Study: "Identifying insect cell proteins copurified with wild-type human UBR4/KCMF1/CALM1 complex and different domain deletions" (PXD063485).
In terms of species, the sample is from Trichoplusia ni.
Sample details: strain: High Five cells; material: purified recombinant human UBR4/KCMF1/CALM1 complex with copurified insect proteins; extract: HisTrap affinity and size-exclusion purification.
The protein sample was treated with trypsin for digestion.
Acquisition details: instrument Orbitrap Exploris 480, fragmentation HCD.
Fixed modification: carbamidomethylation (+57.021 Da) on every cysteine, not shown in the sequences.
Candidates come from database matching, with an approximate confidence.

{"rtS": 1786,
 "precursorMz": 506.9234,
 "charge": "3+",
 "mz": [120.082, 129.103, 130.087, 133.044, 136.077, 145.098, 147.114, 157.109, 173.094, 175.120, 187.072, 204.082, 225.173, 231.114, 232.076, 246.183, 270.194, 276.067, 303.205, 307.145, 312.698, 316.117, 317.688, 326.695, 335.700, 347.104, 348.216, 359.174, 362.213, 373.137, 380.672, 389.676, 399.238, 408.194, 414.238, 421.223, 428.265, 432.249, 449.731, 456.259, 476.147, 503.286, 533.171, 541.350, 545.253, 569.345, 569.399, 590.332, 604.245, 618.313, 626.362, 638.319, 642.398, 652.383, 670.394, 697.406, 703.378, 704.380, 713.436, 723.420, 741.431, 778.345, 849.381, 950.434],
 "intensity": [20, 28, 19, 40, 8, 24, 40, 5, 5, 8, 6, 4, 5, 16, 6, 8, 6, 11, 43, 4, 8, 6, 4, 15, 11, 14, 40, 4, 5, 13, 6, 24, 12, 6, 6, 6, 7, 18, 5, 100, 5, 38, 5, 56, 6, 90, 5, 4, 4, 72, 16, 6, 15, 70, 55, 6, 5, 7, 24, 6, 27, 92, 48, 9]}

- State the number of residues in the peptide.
  14 residues long.

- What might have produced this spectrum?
  1) RLEGLTACDAEGVK: very strong, 99%

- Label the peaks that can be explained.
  {"y1": 147.114, "y2": 246.183, "y3": 303.205, "y4": 432.249, "y5": 503.286, "y6": 618.313, "y7": 778.345, "y7^2+": 389.676, "y8": 849.381, "y9": 950.434, "b2": 270.194, "b3": 399.238, "b4": 456.259, "b5": 569.345, "b6": 670.394, "b6^2+": 335.700, "b7": 741.431, "y1-H2O": 129.103, "y1-NH3": 130.087, "y4-H2O": 414.238, "y7-H2O^2+": 380.672, "b6-H2O": 652.383, "b6-H2O^2+": 326.695, "b7-H2O": 723.420, "b7-H2O^2+": 362.213, "a4": 428.265, "a5": 541.350, "a6": 642.398, "a7": 713.436, "TA-CO internal": 145.098, "TA internal": 173.094, "EG internal": 187.072, "AC-CO internal": 204.082, "AC internal": 232.076, "CD internal": 276.067, "DAE internal": 316.117, "ACD internal": 347.104, "DAEG internal": 373.137, "CDAE internal": 476.147, "C(cam) immonium": 133.044}

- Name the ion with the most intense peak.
  Ion: b4. m/z: 456.259. Corresponds to the first 4 residues (RLEG), charge 1+.

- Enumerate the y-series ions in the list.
  y1, y2, y3, y4, y5, y6, y7, y8 and y9.

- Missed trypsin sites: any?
  1 skipped, after R1.